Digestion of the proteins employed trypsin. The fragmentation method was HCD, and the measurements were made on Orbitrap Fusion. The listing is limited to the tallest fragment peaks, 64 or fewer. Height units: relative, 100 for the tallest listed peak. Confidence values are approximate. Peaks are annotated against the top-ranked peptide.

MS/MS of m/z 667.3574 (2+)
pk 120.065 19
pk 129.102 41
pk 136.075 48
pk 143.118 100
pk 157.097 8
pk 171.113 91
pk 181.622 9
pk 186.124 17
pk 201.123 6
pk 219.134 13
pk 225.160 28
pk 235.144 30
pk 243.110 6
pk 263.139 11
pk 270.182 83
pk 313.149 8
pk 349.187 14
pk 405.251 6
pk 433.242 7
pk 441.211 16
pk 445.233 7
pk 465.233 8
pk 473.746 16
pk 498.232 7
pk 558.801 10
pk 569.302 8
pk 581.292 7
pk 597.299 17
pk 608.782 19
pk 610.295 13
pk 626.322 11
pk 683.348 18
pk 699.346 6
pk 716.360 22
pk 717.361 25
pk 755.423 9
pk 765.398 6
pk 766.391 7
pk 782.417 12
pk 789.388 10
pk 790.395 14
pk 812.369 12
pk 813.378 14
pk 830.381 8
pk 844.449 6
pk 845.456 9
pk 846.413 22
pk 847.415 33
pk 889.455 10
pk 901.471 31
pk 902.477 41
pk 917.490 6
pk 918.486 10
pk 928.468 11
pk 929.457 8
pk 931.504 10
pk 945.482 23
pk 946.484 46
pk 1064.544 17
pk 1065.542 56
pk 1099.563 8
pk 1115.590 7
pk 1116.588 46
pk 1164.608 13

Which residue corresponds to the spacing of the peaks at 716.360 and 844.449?
The interval measures 128.089 and matches lysine (K), residue mass 128.095.

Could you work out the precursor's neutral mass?
1332.700 Da, which is the difference m/z − 1.00728 multiplied by 2.

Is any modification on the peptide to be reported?
None to report.

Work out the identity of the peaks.
120.065 y1; 219.134 y2; 716.360 y7; 844.449 y8; 901.471 y9; 1064.544 y10; 171.113 b2; 270.182 b3; 433.242 b4; 1115.590 b11; 201.123 y2-H2O; 143.118 a2; 405.251 a4; 313.149 int. PTN; 349.187 int. YGK; 441.211 int. PTNQ; 498.232 int. PTNQG; 597.299 int. PTNQGV; 136.075 imm. Y

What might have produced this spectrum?
GIVYGKPTNQGVT [0.99]

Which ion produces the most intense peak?
The peak at m/z 143.118 is assigned to a2, which represents the first 2 residues (GI), charge 1+, minus CO.

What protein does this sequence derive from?
Large ribosomal subunit protein eL15z (RPL15A, O23515), residues 78 to 90 (not unique: other genes encoding it, 2).